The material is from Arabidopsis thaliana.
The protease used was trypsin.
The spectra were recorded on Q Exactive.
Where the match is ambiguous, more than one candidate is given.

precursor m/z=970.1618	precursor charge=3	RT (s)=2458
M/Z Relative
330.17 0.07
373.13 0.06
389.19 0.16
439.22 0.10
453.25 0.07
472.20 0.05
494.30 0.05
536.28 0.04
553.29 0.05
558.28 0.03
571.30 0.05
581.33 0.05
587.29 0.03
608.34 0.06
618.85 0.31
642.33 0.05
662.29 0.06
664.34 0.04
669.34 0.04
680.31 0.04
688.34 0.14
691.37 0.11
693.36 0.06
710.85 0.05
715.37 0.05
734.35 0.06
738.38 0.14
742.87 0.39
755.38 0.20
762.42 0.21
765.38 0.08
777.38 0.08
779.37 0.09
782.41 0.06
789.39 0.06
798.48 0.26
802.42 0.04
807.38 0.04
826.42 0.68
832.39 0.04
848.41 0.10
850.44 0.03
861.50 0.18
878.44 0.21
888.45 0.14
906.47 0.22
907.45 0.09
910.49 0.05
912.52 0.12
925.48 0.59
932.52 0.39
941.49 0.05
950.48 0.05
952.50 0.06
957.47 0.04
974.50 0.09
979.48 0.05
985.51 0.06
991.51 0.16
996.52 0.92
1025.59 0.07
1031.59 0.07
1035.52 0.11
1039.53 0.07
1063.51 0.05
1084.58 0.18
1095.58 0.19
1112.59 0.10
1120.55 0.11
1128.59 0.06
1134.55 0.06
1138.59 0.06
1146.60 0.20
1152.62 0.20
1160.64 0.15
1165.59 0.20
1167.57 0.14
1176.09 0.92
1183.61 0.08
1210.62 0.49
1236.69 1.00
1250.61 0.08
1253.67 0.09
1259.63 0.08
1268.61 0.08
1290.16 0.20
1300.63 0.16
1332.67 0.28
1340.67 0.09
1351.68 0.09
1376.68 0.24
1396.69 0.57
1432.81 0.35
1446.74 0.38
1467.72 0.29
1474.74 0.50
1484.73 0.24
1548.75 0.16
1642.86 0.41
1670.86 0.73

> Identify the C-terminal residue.
K = lysine.

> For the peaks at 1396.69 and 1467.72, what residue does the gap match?
Gap of 71.03 observed, consistent with residue mass 71.04 for alanine (A).

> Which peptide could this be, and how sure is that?
SLEPQNLKELTSTAGEDVAVAM(+15.99)NTFVK
P(correct): 0.99

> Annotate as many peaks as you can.
330.17: b3, 373.13: internal AGED, 453.25: internal PQNL, 494.30: y4, 608.34: y5, 734.35: y14++, 755.38: y6, 762.42: y7-CH4SO, 765.38: b7-NH3, 782.41: b7, 826.42: y7, 907.45: b17++, 910.49: b8, 925.48: y8, 932.52: y9-CH4SO, 979.48: y9-NH3, 996.52: y9, 1031.59: y10-CH4SO, 1039.53: b9, 1095.58: y10, 1152.62: b10, 1210.62: y11, 1253.67: b11, 1290.16: y24++, 1396.69: y13, 1467.72: y14
Probably mixed in: FGGPEVFELRENVPVPNLNPNEVLVK (3+), giving 587.29: b6, 912.52: y8, 1236.69: y11, 1432.81: y13, 1474.74: b13, 1670.86: b15